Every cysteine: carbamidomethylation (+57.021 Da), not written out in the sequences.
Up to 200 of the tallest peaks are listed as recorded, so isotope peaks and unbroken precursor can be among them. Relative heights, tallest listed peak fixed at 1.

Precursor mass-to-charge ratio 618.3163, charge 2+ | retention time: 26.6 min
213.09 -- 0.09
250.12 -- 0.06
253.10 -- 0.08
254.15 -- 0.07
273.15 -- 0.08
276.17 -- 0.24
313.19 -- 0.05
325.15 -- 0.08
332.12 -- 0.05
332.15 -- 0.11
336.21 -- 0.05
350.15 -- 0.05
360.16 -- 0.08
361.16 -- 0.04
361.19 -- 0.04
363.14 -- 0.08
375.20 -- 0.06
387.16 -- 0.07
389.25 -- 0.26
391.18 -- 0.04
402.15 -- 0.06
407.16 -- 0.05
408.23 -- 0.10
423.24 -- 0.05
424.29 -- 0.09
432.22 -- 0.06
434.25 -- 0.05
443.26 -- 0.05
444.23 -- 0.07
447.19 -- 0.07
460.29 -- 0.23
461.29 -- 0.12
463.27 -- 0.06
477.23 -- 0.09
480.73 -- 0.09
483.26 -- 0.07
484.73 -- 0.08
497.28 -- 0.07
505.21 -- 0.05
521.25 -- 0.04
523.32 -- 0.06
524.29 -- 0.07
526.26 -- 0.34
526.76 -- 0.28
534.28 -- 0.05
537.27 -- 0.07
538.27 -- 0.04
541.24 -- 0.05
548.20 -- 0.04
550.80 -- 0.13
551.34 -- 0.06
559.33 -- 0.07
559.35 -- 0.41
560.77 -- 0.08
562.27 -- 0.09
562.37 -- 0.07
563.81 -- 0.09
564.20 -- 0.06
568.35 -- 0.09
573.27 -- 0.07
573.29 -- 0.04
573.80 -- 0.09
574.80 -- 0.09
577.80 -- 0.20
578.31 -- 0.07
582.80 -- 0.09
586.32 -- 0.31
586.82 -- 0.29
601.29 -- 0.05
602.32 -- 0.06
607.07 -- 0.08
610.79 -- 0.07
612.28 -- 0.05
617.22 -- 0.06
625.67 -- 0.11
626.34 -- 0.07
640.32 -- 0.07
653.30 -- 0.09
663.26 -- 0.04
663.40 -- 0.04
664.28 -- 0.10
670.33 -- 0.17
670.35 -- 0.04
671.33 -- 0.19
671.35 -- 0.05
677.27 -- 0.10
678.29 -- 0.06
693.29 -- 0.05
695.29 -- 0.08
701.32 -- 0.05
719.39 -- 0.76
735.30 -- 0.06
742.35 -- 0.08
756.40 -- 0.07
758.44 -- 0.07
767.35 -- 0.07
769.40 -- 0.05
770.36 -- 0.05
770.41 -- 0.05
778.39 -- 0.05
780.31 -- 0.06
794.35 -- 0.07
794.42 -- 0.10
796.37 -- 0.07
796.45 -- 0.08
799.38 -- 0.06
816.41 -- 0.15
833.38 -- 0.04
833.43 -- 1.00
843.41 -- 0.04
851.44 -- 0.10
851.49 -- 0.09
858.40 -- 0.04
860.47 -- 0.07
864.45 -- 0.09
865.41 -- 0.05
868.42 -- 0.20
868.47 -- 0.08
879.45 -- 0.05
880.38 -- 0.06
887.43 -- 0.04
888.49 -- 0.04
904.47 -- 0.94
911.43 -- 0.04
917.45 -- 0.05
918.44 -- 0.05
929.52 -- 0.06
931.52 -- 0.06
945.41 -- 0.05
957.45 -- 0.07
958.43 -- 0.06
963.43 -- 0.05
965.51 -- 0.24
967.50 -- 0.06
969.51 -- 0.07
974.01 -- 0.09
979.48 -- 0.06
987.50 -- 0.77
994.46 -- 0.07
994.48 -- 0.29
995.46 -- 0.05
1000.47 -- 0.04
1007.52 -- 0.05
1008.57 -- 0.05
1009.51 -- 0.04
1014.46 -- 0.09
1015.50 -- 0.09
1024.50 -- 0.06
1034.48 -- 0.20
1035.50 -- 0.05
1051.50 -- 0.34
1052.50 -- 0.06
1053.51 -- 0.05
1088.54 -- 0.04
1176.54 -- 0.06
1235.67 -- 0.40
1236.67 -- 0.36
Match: ALM(+15.99)ANCVAITR
Confidence in the match: 99%
PTMs: oxidation on M3
Chemical formula: C50H90N16O16S2
Error: +1.5 ppm
Share of listed intensity explained: 42%
Cleavages seen: 9 of 10
Stretches of unproven order: T10-R11
Assigned peaks:
| m/z | ion |
|---|---|
| 276.17 | y2 |
| 389.25 | y3 |
| 443.26 | y4-NH3 |
| 444.23 | y8-NH3^2 |
| 460.29 | y4 |
| 461.29 | y4 M+1 |
| 526.26 | y9^2 |
| 526.76 | y9^2 M+1 |
| 550.80 | y10-CH4SO^2 |
| 559.35 | y5 |
| 573.80 | y10-H2O^2 |
| 582.80 | y10^2 |
| 586.32 | precursor-CH4SO^2 |
| 586.82 | precursor-CH4SO^2 M+1 |
| 677.27 | b6 |
| 719.39 | y6 |
| 816.41 | y7-NH3 |
| 833.43 | y7 |
| 887.43 | y8-NH3 |
| 904.47 | y8 |
| 987.50 | y9-CH4SO |
| 1034.48 | y9-NH3 |
| 1051.50 | y9 |
| 1052.50 | y9 M+1 |
| 1053.51 | y9 M+2 |

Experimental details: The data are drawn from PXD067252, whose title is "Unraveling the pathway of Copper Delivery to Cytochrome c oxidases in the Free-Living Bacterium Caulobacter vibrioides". The material is from Caulobacter vibrioides NA1000. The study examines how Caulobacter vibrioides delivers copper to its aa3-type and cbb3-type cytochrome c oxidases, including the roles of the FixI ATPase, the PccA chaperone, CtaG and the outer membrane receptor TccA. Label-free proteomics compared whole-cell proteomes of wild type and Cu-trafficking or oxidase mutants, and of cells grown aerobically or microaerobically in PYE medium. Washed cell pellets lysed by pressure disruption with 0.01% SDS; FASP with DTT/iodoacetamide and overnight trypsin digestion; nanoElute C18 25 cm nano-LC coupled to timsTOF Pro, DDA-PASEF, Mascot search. Conditions of this sample: strain: NA1000; material: whole cells. Digestion protease: trypsin. The peptides were measured on timsTOF Pro.